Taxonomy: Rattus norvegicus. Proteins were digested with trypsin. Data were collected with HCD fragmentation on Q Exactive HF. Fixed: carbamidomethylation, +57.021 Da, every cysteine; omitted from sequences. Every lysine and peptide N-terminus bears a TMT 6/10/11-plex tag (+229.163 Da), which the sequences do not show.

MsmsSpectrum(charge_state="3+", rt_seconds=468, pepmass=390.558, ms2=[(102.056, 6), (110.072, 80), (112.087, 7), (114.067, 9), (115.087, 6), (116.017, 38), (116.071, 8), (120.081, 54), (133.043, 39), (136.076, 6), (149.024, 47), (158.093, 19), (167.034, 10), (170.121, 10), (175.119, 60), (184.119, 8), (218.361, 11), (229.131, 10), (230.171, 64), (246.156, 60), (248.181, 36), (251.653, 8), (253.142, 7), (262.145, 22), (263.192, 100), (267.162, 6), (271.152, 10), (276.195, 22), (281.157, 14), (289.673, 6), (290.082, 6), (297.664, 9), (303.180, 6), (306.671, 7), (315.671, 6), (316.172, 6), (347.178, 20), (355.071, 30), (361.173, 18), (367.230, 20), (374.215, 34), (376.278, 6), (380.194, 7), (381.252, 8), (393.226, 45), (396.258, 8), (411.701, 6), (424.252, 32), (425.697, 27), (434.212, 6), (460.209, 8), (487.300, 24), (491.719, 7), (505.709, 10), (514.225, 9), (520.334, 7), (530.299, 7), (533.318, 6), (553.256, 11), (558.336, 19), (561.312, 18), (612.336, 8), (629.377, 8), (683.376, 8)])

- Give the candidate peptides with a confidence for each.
  HSSAALAQR, 99%

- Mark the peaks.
  175.119 -> y1; 303.180 -> y2; 374.215 -> y3; 487.300 -> y4; 558.336 -> y5; 629.377 -> y6; 367.230 -> b1; 184.119 -> b1^2+; 271.152 -> b3^2+; 612.336 -> b4; 306.671 -> b4^2+; 683.376 -> b5; 158.093 -> y1-NH3; 393.226 -> y8-H2O^2+; 262.145 -> b3-H2O^2+; 297.664 -> b4-H2O^2+; 110.072 -> imm. H; 112.087 -> imm. R-NH3; 230.171 -> intact tag

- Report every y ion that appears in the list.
  y1, y2, y3, y4, y5 and y6.